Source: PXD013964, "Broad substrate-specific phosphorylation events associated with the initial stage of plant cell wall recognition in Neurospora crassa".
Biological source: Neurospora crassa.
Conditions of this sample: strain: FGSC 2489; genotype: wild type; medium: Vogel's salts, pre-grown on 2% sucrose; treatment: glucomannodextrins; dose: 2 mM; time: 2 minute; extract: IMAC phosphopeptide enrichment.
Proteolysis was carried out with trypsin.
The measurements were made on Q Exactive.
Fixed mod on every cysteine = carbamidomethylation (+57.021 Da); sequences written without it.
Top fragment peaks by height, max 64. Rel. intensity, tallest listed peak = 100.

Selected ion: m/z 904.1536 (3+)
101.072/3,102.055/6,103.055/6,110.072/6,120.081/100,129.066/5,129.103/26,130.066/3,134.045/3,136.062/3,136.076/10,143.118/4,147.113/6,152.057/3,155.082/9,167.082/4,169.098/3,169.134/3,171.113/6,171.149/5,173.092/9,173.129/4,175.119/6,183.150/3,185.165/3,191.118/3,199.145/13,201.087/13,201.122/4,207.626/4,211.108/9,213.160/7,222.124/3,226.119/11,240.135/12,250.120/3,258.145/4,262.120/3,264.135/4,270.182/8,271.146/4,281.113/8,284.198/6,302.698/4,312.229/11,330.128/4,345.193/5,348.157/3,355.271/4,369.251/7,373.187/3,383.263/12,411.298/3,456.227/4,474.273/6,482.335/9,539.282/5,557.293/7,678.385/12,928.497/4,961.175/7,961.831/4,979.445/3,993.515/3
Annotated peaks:
101.072 → Imm-Q
110.072 → Imm-H
120.081 → Imm-F
129.103 → y1-H2O
136.076 → Imm-Y
147.113 → y1
171.149 → a2
199.145 → b2
201.122 → y2-NH3
226.119 → int PGA
270.182 → int VAV
284.198 → int LVA
312.229 → b3
348.157 → int PSY
373.187 → int PGAF
411.298 → b4
482.335 → b5
678.385 → y6
Candidate: VVLVAVPGAFTPTCQQQHVPSYLAK
Probability: 90%
Modifications: only the fixed ones | Molecular formula: C124H196N32O34S | Calculated monoisotopic mass: 2709.4312 Da | Error: +2.8 ppm | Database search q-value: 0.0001 | Protein's organism: Neurospora crassa | Neutral mass: 2709.439 Da